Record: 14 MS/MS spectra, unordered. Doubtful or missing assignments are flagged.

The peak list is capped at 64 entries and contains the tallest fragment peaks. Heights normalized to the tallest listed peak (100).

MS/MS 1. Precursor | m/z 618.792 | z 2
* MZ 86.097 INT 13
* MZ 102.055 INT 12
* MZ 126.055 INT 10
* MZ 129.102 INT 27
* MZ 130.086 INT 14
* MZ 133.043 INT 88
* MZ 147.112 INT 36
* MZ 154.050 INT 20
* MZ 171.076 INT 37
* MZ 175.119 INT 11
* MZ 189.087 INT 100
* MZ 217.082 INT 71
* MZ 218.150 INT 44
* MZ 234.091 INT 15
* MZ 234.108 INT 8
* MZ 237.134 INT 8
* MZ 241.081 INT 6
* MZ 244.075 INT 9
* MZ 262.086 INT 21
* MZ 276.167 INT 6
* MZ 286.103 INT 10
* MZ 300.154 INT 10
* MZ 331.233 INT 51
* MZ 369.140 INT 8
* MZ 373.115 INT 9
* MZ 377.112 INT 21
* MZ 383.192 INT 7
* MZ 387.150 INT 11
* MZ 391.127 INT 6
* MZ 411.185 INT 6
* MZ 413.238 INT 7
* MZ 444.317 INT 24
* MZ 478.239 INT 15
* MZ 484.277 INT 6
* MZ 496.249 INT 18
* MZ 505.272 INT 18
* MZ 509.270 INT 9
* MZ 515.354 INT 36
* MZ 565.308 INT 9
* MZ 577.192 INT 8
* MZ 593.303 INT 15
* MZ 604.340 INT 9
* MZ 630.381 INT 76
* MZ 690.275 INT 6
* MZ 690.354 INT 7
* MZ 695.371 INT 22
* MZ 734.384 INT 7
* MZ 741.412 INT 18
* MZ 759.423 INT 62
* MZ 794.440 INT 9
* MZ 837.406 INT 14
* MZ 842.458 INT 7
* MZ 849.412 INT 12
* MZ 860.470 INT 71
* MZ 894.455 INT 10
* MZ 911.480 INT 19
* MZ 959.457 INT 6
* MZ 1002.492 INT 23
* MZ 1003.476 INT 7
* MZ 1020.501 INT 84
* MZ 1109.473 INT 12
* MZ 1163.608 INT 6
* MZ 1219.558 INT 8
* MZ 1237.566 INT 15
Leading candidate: unidentified

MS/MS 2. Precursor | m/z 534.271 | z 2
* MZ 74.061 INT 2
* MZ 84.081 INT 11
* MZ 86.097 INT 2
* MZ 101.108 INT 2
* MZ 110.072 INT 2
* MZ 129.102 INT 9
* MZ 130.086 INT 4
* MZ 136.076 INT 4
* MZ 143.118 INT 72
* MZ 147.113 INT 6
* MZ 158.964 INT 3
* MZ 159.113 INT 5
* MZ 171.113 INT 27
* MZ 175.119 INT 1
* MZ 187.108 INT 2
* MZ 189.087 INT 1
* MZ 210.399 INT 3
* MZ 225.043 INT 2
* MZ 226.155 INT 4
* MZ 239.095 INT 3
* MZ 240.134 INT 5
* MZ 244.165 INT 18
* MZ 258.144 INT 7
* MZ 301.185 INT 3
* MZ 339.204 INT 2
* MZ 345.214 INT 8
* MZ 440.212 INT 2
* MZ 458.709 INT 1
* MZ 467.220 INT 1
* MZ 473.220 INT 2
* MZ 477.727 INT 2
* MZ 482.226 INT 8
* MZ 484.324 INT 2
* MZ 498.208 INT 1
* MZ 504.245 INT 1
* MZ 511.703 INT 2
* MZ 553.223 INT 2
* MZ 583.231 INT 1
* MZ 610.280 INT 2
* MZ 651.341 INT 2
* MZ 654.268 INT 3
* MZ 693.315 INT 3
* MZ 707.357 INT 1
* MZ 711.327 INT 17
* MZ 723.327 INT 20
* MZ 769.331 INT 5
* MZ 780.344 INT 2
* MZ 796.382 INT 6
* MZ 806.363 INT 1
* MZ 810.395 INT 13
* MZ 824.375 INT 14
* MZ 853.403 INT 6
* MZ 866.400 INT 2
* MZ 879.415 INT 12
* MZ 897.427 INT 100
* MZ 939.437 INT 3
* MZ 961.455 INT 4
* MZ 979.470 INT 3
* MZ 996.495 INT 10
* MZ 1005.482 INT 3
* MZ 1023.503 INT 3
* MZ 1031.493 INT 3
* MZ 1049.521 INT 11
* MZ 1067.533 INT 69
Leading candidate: unassigned

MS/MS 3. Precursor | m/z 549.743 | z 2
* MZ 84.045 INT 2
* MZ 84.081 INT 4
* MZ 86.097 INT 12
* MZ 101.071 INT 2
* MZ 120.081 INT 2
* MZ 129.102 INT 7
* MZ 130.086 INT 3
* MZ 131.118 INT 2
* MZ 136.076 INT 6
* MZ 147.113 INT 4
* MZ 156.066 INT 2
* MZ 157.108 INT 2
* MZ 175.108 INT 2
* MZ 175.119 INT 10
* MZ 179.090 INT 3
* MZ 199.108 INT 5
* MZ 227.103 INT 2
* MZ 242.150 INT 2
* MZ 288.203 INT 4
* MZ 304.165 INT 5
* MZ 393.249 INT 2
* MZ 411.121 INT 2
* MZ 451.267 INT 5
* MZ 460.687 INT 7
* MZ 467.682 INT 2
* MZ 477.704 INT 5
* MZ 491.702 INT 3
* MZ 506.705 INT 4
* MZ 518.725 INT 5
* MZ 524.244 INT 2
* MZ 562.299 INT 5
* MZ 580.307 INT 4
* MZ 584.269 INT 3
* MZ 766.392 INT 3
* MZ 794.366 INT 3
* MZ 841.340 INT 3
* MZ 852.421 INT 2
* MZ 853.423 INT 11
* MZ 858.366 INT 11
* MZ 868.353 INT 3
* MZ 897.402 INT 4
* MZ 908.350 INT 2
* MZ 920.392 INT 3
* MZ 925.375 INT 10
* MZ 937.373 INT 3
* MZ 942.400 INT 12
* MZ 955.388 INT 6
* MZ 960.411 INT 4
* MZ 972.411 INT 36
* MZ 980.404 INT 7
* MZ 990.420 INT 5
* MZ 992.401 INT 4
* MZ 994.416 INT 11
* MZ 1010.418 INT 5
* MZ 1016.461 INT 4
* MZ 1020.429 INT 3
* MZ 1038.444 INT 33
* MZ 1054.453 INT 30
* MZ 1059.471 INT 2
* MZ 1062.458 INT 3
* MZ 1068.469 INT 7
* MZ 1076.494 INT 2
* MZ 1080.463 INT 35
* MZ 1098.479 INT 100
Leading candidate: none found

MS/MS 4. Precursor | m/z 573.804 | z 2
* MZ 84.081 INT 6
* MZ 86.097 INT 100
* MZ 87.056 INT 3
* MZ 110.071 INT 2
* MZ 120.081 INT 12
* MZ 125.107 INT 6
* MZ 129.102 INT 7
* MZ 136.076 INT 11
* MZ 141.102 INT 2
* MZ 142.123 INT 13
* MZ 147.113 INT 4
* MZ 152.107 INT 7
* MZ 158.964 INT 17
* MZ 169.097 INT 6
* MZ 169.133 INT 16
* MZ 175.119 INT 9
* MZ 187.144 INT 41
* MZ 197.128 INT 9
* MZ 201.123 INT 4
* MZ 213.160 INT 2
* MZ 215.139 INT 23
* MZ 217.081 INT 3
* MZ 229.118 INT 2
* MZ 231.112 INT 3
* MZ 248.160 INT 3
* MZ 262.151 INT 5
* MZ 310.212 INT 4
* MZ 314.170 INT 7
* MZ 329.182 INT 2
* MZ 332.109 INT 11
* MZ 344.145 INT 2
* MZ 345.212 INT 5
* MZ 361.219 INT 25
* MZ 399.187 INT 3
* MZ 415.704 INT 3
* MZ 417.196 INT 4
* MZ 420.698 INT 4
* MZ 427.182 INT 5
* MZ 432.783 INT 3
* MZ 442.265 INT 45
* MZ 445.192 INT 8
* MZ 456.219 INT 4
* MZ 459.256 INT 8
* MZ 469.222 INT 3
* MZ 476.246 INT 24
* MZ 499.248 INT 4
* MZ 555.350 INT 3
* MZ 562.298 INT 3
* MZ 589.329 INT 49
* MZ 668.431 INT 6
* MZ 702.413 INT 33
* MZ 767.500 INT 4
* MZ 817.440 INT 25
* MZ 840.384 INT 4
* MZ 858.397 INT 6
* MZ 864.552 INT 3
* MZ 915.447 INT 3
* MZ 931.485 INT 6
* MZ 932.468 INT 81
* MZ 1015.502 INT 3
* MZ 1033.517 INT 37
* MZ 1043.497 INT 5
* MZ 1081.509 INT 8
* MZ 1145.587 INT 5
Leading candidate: unassigned

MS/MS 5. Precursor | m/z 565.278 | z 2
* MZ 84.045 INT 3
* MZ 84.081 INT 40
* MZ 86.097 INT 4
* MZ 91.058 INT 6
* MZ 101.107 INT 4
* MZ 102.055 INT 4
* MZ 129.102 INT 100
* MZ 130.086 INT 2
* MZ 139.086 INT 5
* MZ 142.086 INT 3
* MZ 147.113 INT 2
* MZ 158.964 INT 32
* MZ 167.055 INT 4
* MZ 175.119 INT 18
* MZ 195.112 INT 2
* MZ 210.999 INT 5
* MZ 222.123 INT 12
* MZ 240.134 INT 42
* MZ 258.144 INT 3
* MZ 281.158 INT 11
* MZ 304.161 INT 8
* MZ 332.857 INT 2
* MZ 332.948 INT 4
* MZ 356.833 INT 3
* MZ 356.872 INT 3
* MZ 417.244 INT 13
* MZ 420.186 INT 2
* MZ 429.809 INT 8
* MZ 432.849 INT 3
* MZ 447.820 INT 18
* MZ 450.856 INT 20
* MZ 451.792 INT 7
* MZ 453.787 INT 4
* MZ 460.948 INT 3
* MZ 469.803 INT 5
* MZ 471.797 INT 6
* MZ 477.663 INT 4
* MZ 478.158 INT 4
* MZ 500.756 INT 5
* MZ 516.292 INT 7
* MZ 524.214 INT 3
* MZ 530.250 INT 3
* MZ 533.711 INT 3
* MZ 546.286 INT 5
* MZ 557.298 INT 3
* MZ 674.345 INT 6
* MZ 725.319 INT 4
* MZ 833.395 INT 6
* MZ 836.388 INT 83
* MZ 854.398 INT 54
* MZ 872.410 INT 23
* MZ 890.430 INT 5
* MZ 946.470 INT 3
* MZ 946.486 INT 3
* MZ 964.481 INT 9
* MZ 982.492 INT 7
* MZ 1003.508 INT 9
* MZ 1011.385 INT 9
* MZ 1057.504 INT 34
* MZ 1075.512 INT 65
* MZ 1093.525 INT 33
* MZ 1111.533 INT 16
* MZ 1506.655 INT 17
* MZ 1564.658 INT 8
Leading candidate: no peptide assigned

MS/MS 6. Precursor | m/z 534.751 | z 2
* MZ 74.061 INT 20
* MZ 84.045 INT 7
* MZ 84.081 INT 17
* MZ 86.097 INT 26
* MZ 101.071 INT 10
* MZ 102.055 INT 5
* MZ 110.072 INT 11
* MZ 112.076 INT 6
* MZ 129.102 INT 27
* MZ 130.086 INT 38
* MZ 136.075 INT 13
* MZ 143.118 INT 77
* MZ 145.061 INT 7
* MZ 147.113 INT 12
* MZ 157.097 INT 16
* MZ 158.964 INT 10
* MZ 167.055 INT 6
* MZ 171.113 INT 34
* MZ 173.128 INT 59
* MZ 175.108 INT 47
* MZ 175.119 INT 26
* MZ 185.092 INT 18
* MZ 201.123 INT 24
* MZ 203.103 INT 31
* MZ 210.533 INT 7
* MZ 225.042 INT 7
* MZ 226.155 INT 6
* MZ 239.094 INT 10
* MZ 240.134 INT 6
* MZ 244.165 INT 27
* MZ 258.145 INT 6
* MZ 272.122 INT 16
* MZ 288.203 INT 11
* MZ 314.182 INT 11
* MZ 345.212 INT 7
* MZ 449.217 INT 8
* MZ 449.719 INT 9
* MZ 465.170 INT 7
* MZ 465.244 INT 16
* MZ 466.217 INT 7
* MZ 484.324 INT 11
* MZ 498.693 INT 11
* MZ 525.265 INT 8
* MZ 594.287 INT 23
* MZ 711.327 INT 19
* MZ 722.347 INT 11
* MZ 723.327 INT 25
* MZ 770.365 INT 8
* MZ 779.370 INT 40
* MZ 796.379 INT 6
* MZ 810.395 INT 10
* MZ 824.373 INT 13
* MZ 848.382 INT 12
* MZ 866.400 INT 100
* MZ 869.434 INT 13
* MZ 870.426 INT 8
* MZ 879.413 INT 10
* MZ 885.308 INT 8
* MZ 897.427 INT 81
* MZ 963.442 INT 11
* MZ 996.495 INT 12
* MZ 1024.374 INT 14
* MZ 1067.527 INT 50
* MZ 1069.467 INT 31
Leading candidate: unidentified

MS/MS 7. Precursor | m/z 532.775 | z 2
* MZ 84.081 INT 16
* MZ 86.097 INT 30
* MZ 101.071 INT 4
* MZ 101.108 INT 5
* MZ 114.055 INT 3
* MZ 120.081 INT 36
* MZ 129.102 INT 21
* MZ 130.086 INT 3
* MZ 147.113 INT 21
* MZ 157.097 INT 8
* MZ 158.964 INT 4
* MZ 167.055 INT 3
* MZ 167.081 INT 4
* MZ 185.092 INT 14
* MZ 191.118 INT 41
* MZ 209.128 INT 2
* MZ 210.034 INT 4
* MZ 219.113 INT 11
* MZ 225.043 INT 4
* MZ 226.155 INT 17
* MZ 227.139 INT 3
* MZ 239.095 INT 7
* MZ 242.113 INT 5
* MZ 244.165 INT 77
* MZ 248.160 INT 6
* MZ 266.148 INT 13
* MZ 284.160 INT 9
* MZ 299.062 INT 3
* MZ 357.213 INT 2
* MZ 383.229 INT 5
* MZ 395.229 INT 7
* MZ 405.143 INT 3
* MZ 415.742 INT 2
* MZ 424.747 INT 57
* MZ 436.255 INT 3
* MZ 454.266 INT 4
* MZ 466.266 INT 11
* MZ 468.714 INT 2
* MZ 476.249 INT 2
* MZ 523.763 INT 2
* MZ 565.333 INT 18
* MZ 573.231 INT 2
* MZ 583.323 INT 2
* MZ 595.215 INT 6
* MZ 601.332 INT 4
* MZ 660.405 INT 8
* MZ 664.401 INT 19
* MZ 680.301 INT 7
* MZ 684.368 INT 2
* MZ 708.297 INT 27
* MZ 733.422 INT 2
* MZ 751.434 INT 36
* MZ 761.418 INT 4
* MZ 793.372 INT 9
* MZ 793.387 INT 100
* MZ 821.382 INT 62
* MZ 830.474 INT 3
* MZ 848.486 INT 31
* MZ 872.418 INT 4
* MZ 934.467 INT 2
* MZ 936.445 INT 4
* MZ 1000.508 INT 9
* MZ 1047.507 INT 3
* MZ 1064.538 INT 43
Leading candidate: unknown

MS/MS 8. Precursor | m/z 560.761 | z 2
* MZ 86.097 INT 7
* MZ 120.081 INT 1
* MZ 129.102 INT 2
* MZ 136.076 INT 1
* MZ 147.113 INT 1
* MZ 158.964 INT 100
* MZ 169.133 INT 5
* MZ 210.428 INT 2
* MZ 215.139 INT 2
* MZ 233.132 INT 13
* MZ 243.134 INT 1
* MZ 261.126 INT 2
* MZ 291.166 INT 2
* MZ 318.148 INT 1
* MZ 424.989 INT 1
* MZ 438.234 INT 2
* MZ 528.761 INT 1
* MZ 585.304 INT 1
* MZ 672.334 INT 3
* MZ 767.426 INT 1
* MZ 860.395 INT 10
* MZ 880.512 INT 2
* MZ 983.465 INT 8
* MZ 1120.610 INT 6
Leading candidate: M(ox)IGMSFFGSK
ID confidence: confident
Next best: n/a
Backbone bonds with an ion: 7 of 9
Annotation: 233.132 -> a2 | 860.395 -> y8 | 86.097 -> Imm-L/I | 672.334 -> y6 | 291.166 -> y3 | 261.126 -> b2 | 438.234 -> y4 | 129.102 -> y1-H2O | 318.148 -> b3 | 147.113 -> y1 | 585.304 -> y5 | 120.081 -> Imm-F | 528.761 -> p-CH4SO^2+

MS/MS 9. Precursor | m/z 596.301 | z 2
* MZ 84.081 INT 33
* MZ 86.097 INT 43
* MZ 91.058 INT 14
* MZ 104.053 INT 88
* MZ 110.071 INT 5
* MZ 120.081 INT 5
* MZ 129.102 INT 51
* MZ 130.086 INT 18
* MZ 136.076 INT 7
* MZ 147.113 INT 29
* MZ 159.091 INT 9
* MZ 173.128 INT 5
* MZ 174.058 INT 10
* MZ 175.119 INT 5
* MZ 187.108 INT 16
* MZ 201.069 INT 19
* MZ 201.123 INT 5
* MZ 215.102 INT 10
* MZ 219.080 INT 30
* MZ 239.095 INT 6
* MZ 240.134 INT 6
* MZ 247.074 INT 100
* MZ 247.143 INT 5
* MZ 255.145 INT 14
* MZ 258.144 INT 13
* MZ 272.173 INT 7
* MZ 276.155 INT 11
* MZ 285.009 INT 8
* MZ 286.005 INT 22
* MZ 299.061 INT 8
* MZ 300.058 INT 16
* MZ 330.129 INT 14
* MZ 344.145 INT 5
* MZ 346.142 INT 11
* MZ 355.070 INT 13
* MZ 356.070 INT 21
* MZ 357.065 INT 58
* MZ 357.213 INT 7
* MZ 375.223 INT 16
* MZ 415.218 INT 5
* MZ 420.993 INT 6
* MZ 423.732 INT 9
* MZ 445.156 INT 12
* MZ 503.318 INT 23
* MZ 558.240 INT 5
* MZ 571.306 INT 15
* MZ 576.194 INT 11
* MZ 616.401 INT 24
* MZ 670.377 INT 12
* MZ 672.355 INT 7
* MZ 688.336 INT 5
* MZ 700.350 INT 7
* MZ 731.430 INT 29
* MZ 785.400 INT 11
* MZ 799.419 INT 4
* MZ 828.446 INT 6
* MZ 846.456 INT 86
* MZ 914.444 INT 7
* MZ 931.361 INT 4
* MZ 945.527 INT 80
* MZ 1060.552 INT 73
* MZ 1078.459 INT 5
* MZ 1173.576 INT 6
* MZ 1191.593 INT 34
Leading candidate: MDVDDIKVEK
ID confidence: confident
Next best: n/a
Backbone bonds with an ion: 9 of 9
Annotation: 247.074 -> b2 | 104.053 -> Imm-M | 846.456 -> y7 | 945.527 -> y8 | 1060.552 -> y9 | 129.102 -> y1-H2O | 86.097 -> Imm-L/I | 1191.593 -> p | 84.081 -> Imm-K-NH3 | 219.080 -> a2 | 731.430 -> y6 | 147.113 -> y1 | 616.401 -> y5 | 503.318 -> y4 | 130.086 -> y1-NH3 | 375.223 -> y3 | 187.108 -> internal-DV-CO | 330.129 -> internal-DVD | 258.144 -> y2-H2O | 445.156 -> internal-DVDD | 276.155 -> y2 | 346.142 -> b3 | 576.194 -> b5 | 215.102 -> internal-DV | 423.732 -> y7^2+ | 357.213 -> y3-H2O | 828.446 -> y7-H2O | 415.218 -> y7-NH3^2+ | 344.145 -> internal-DDI

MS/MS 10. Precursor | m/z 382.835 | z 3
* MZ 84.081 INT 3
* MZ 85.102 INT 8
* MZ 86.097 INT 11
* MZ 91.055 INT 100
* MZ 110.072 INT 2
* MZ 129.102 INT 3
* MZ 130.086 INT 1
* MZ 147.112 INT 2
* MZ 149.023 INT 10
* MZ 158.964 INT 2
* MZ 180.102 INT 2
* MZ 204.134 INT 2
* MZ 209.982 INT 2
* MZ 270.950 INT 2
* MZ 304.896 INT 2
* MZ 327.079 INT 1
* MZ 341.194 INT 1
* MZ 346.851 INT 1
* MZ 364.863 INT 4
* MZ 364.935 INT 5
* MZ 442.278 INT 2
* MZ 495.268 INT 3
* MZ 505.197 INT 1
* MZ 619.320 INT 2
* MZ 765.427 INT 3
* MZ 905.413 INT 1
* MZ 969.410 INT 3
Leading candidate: IM(ox)EDM(ox)PGHGK
ID confidence: fairly confident
Next best: n/a
Backbone bonds with an ion: 5 of 9
Annotation: 86.097 -> Imm-L/I | 495.268 -> y5 | 84.081 -> Imm-K-NH3 | 969.410 -> y9-CH4SO | 129.102 -> y1-H2O | 147.112 -> y1 | 110.072 -> Imm-H | 204.134 -> y2 | 505.197 -> b4 | 130.086 -> y1-NH3 | 341.194 -> y3

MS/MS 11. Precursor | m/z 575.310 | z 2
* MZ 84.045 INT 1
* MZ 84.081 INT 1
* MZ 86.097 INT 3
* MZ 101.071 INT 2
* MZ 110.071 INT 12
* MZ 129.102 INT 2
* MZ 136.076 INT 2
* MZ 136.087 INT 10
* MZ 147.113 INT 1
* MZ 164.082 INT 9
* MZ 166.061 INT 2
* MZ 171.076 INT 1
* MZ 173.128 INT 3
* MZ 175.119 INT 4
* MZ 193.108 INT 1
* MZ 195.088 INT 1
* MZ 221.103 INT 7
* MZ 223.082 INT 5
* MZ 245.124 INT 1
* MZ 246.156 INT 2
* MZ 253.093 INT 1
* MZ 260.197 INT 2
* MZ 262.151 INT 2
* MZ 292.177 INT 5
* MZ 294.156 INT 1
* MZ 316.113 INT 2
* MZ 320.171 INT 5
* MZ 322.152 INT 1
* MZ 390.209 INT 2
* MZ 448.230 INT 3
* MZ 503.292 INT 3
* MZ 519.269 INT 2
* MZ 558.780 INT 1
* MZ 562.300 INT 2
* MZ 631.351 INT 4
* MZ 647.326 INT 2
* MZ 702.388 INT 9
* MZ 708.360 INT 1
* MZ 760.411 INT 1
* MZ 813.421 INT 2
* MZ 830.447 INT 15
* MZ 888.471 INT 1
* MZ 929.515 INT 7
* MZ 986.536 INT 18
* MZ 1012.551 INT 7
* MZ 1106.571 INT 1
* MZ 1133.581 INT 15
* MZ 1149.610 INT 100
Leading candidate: no reliable match

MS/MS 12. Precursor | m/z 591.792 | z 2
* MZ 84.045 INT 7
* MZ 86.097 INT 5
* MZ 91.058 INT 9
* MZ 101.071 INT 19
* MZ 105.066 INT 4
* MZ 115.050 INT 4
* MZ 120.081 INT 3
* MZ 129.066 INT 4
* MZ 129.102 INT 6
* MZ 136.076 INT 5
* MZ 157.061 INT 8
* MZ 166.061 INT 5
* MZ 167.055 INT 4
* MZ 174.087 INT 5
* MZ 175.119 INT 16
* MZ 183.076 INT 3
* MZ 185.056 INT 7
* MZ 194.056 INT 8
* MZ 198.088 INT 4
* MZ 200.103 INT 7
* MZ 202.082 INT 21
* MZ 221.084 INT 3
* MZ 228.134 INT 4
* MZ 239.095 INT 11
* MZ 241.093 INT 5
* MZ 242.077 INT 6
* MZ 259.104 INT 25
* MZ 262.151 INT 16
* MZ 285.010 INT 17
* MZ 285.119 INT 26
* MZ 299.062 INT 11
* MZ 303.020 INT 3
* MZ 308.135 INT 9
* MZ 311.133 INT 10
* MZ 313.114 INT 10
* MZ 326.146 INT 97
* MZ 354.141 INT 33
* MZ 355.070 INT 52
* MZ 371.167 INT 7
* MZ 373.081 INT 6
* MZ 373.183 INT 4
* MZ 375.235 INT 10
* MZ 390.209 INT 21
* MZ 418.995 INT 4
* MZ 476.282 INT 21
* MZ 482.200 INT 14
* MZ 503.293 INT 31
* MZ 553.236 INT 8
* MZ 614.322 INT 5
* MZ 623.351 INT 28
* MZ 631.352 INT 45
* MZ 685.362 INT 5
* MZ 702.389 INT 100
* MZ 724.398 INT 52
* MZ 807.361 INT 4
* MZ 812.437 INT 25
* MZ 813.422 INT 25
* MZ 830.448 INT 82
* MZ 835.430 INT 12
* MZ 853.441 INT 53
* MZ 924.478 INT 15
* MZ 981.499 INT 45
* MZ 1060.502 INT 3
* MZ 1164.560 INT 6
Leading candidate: not identified

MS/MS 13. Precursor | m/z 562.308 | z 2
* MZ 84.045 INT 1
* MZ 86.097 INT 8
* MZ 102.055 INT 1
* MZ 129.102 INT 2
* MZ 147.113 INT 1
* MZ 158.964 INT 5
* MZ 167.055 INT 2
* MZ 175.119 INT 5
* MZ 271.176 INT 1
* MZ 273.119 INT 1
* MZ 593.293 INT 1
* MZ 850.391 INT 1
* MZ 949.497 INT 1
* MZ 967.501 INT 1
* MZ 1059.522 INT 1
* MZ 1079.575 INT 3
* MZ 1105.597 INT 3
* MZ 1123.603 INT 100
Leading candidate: unassigned

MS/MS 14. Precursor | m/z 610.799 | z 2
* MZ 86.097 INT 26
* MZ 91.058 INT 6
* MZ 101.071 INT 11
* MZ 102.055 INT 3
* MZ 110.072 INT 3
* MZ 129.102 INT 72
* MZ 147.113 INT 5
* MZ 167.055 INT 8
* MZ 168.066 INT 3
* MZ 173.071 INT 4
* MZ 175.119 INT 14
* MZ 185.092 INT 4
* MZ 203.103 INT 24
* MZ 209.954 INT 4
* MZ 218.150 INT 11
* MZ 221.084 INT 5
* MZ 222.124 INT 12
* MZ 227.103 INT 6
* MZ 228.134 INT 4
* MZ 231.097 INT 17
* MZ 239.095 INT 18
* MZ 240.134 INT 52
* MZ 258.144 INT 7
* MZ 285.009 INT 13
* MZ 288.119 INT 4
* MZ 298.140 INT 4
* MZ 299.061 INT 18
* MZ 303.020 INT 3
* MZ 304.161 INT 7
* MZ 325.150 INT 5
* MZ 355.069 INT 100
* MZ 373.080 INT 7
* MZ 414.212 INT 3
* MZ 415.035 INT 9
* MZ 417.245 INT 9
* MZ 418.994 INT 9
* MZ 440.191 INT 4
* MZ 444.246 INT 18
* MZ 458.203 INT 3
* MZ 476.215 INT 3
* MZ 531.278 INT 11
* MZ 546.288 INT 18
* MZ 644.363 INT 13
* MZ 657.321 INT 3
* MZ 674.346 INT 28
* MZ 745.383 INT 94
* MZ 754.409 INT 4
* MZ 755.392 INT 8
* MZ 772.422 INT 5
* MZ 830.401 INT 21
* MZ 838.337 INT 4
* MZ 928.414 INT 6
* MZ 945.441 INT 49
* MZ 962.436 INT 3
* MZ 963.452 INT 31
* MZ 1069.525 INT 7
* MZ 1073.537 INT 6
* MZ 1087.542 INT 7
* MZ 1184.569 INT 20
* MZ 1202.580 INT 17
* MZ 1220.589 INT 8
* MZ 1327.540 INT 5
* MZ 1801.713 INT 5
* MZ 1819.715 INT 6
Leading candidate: not identified

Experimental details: Source organism: Nitrososphaera viennensis EN76. The study characterises the membrane protein complexes of the ammonia-oxidizing archaeon Nitrososphaera viennensis to determine the subunit composition of the ammonia monooxygenase (AMO) complex. Membrane proteins from bioreactor-grown cells were separated by blue native PAGE, and gel bands were analysed by proteomics. The main AMO band was further resolved by SDS-Tricine-PAGE, and an AmoC band was digested with trypsin, chymotrypsin or GluC to distinguish AmoC homologs. The proteins had been digested by trypsin. The spectra were recorded on Q Exactive HF. The software merged each recognised isotope cluster into one peak at charge 1.